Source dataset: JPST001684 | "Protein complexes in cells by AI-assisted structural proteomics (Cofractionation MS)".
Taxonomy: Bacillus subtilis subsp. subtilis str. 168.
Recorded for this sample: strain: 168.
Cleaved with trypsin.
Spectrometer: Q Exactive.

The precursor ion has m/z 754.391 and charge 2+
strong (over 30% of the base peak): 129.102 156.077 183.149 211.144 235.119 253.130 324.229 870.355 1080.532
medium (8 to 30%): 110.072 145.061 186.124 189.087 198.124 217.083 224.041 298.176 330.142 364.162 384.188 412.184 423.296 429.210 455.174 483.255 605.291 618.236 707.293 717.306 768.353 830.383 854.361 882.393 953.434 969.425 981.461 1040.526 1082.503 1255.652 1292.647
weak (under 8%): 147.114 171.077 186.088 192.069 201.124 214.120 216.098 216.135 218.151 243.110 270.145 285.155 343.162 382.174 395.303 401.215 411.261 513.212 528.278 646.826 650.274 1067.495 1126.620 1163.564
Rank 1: KSPILVYGHMEPH
P(correct): 99%
Formula: C69H106N18O18S | Share of listed intensity explained: 45% | Cleavages seen: 10 of 12 | Source protein: D-alanine--D-alanyl carrier protein ligase (dltA, P39581) | Location: 52-64 | Species: Bacillus subtilis
Marked peaks: y1 = 156.077, y2 = 253.130, y3 = 382.174, y4 = 513.212, y5 = 650.274, y6 = 707.293, y7 = 870.355, y8 = 969.425, y9 = 1082.503, y11 = 1292.647, y11²⁺ = 646.826, b2 = 216.135, b10 = 1126.620, b11 = 1255.652, y2-H2O = 235.119, y3-H2O = 364.162, b2-H2O = 198.124, int. SPI = 298.176, int. PIL = 324.229, int. SPIL = 411.261, int. PILV = 423.296, int. GHME = 455.174, H immonium = 110.072